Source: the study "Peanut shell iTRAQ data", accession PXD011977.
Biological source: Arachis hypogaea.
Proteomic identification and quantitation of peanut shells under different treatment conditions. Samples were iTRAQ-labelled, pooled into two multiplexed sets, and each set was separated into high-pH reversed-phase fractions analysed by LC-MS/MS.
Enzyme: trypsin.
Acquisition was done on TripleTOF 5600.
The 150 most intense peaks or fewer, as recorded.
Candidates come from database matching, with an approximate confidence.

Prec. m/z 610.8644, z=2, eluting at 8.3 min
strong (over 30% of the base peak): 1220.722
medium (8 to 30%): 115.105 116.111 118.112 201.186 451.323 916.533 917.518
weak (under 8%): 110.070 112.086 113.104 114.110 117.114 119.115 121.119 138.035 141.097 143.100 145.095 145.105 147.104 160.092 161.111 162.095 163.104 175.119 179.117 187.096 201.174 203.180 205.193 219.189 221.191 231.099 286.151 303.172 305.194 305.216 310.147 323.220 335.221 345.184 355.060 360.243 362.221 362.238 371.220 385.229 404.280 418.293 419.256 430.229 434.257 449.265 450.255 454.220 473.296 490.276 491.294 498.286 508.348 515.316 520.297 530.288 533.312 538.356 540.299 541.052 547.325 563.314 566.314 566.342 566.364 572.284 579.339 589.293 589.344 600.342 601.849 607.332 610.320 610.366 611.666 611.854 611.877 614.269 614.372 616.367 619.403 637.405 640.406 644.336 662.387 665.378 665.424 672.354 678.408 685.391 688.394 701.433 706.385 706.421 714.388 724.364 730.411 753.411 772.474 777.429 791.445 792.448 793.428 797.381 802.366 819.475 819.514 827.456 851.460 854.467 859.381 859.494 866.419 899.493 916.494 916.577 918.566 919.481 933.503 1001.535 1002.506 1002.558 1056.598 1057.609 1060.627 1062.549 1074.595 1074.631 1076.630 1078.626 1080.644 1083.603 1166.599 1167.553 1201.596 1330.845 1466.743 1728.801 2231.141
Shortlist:
* [iTRAQ8plex]-GSASVLVQR [85%]
* something else [15%]
Modifications: an iTRAQ 8-plex tag on the N-terminus
Monoisotopic mass: 1219.7191 Da
Matched intensity: 37%
Bond coverage: 7 of 8
Peptide ends: one end was not made by the enzyme
Residues whose order the peaks leave open: V5-L6
What each peak is: 175.119 -> y1; 303.172 -> y2; 701.433 -> y6; 772.474 -> y7; 859.494 -> y8; 362.238 -> b1; 449.265 -> b2; 520.297 -> b3; 607.332 -> b4; 819.475 -> b6; 918.566 -> b7; 286.151 -> y2-NH3; 688.394 -> b5-H2O; 579.339 -> a4; 601.849 -> prec-H2O++; 1220.722 -> prec; 112.086 -> imm(R-NH3); 113.104 -> reporter; 114.110 -> reporter; 115.105 -> reporter; 116.111 -> reporter; 117.114 -> reporter; 118.112 -> reporter; 119.115 -> reporter; 121.119 -> reporter